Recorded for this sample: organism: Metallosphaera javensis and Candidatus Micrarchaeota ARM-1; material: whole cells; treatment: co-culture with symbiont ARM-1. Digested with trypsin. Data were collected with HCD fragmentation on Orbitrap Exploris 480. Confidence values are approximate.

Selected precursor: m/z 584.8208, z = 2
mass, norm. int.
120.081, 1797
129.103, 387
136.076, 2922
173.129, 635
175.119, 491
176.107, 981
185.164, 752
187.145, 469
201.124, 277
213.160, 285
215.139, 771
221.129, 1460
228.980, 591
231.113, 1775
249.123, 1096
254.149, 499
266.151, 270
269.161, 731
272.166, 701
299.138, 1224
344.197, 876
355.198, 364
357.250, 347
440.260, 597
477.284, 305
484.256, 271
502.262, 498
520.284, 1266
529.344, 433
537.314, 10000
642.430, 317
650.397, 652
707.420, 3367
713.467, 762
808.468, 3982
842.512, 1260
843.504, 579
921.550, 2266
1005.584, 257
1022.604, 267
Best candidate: YYEAIIQLR - 99%
Molecular formula: C55H85N13O15
Calculated mass: 1167.6288 Da
Cleavages seen: 5 of 8
Order not fixed by the main ion series: I6-L8
Explained peaks:
136.076,imm Y
175.119,y1
299.138,a2
529.344,y4
642.430,y5
713.467,y6
842.512,y7